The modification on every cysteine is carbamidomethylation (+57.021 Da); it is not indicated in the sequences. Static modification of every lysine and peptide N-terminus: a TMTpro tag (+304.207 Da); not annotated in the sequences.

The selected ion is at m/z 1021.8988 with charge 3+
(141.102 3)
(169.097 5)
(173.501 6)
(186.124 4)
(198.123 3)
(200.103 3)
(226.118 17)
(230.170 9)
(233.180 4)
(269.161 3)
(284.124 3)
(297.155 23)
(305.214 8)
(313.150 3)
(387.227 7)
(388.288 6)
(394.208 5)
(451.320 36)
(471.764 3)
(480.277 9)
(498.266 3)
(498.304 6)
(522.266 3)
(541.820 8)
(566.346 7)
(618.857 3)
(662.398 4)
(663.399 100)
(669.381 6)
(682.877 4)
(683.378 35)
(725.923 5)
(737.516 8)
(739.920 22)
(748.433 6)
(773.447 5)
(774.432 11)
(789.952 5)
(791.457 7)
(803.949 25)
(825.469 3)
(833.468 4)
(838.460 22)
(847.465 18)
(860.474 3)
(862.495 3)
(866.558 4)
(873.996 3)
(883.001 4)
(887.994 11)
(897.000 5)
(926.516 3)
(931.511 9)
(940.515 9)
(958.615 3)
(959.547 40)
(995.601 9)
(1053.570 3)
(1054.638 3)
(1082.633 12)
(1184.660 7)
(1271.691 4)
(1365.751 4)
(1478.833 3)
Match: KEESPGELQSVSPQPAQPDK, probability 99%
Molecular formula: C115[13C]21H222N28[15N]6O44
Precursor mass error: +1.3 ppm
Intensity explained: 86%
Neutral mass: 3062.675 Da
Peak assignments: internal PA-CO 141.102, internal PA 169.097, internal PQ-CO 198.123, internal AQ 200.103, internal PQ 226.118, internal PGE 284.124, internal QPA 297.155, tag ion 305.214, internal SPQ 313.150, y4-H2O^2+ 387.227, internal PQPA 394.208, y1 451.320, y6-NH3^2+ 471.764, y6^2+ 480.277, b3^2+ 498.304, internal PQPAQ 522.266, b4^2+ 541.820, y2 566.346, b6^2+ 618.857, y3 663.399, b7^2+ 683.378, b1 737.516, b8^2+ 739.920, y4-H2O 773.447, y4-NH3 774.432, y4 791.457, b9^2+ 803.949, b10-H2O^2+ 838.460, b10^2+ 847.465, y5 862.495, b2 866.558, b11-H2O^2+ 887.994, b11^2+ 897.000, b12-H2O^2+ 931.511, b12^2+ 940.515, y6 959.547, b3 995.601, a4 1054.638, b4 1082.633, y8 1184.660, y9 1271.691, b7 1365.751, b8 1478.833

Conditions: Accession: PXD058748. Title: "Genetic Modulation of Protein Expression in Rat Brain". The sample comes from Rattus norvegicus. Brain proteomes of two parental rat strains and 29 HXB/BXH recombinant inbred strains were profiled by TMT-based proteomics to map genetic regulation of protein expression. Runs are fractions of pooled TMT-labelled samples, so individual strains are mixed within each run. Experimental condition: material: whole brain. The digesting enzyme was trypsin. Run on Orbitrap Fusion, fragmented with HCD.